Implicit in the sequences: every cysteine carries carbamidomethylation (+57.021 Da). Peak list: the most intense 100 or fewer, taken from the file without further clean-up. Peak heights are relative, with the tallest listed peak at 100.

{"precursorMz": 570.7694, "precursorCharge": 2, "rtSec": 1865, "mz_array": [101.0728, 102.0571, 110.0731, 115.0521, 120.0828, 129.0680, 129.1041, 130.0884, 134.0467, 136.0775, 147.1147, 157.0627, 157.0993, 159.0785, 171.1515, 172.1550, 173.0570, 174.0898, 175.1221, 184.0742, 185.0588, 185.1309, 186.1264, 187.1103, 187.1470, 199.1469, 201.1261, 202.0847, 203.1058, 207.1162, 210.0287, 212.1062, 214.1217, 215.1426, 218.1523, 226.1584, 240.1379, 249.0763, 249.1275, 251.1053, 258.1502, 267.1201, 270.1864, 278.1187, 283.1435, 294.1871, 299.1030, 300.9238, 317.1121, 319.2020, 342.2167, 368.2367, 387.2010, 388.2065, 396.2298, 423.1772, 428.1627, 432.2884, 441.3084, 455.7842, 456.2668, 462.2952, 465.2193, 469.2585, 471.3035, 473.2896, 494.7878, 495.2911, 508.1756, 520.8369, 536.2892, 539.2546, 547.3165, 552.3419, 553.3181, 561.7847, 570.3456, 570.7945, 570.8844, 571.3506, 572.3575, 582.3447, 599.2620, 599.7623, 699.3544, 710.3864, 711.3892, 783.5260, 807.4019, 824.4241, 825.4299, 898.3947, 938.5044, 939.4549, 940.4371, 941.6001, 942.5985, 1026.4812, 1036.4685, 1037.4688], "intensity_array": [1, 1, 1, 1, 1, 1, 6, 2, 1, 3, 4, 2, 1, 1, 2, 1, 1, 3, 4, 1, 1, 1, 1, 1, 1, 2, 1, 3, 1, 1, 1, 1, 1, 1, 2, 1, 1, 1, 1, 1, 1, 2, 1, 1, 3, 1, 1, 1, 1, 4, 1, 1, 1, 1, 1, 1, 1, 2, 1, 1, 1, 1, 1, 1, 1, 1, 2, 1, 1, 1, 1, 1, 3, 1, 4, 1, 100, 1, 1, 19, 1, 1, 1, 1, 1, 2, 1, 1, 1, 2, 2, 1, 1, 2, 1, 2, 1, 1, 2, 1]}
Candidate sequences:
- NSDNYDITAK - 99%
Elemental formula: C47H73N13O20 | Calculated mass: 1139.5095 Da | Explained intensity: 19% | Observed mass: 1139.524 Da | Order taken from the database: none
Identified fragments:
m/z 129.1041: y1-H2O
m/z 130.0884: y1-NH3
m/z 136.0775: imm Y
m/z 147.1147: y1
m/z 174.0898: a2
m/z 184.0742: b2-H2O
m/z 185.0588: b2-NH3
m/z 201.1261: y2-NH3
m/z 202.0847: b2
m/z 218.1523: y2
m/z 299.1030: b3-H2O
m/z 317.1121: b3
m/z 319.2020: y3
m/z 432.2884: y4
m/z 508.1756: internal-DNYD
m/z 547.3165: y5
m/z 710.3864: y6
m/z 711.3892: y6 M+1
m/z 807.4019: y7-NH3
m/z 824.4241: y7
m/z 825.4299: y7 M+1
m/z 939.4549: y8
m/z 1026.4812: y9

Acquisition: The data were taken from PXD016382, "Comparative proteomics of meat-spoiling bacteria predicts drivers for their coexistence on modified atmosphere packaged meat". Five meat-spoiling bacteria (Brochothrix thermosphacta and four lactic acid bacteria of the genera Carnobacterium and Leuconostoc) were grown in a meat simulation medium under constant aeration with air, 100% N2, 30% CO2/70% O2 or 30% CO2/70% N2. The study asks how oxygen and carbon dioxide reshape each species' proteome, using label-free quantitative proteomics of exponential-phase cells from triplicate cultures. Experimental condition: material: bacterial cells; medium: meat simulation medium; time: exponential growth phase. Proteins were proteolysed with trypsin. Spectra were acquired by HCD fragmentation; the instrument was Q Exactive HF-X.